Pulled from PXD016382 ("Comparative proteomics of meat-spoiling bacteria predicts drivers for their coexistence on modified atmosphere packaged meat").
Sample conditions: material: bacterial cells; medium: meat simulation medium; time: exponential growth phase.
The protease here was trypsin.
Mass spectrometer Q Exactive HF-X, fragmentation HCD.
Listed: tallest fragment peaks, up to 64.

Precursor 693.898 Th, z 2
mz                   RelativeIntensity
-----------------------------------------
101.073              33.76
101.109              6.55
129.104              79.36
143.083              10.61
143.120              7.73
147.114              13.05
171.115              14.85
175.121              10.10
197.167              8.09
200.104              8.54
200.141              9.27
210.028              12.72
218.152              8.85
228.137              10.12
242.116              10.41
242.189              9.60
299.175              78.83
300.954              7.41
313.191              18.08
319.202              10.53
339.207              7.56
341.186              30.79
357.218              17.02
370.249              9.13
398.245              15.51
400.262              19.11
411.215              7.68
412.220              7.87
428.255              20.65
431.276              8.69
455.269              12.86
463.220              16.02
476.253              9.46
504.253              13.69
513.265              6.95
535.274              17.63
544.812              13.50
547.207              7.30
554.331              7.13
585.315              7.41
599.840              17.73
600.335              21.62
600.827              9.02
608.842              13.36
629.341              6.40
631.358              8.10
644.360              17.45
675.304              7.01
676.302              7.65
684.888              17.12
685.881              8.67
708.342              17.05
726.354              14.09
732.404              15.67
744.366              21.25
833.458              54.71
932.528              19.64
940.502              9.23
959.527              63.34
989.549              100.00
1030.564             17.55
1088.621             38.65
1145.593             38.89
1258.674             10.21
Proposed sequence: KIDAPSGTAVQTAK (90%)
Chemical formula: C59H103N17O21
Share of listed intensity explained: 35%
Measured neutral mass: 1385.781 Da
Stretches of unproven order: P5-Q11
Labelled peaks: {"101.073": "immonium Q", "101.109": "a_1", "129.104": "y_1-H2O", "147.114": "y_1", "200.141": "y_2-H2O", "218.152": "y_2", "242.116": "int. PSG", "242.189": "b_2", "319.202": "y_3", "339.207": "b_3-H2O", "357.218": "b_3", "400.262": "a_4", "412.220": "b_9-H2O²⁺", "428.255": "b_4", "585.315": "b_12²⁺", "684.888": "prec-H2O²⁺", "959.527": "y_10", "1030.564": "y_11", "1145.593": "y_12", "1258.674": "y_13"}
Apparently also in the isolation window: VAQVGVTTAEAGKR, charge 2, m/z 693.89; its peaks: b_2 171.115, y_1 175.121, b_3 299.175, b_4 398.245, y_4 431.276, b_5 455.269, y_6 631.358, y_7 732.404, y_8 833.458, y_9 932.528, y_10 989.549, y_11 1088.621